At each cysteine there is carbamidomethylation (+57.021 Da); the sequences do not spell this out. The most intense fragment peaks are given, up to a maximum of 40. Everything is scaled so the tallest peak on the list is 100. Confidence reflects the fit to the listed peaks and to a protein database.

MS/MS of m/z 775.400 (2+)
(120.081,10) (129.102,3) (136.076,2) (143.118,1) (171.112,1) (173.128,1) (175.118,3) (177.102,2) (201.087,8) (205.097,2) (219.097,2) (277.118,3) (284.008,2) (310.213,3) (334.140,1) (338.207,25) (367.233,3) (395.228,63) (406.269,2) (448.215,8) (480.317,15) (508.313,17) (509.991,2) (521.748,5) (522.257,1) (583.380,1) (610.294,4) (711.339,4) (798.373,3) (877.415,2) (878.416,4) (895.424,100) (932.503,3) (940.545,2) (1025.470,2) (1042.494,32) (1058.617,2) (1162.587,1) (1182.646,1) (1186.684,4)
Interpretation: (pyro)-QLLGLFPSTSYNAR
Chance of being right: 99%
Intensity explained: 86%; Source protein: Tenascin-X (TNXB, P22105); Position in protein: 3987-4000
Matched peaks: 120.081 [imm F]; 136.076 [imm Y]; 143.118 [int(LG-CO)]; 171.112 [int(LG)]; 175.118 [y1]; 310.213 [a3]; 338.207 [b3]; 367.233 [a4]; 395.228 [b4]; 448.215 [y8(2+)]; 480.317 [a5]; 508.313 [b5]; 521.748 [y9(2+)]; 610.294 [y5]; 711.339 [y6]; 798.373 [y7]; 877.415 [y8-H2O]; 895.424 [y8]; 1025.470 [y9-NH3]; 1042.494 [y9]

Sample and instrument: The sample analysed here came from Homo sapiens. Fragmentation was carried out by HCD.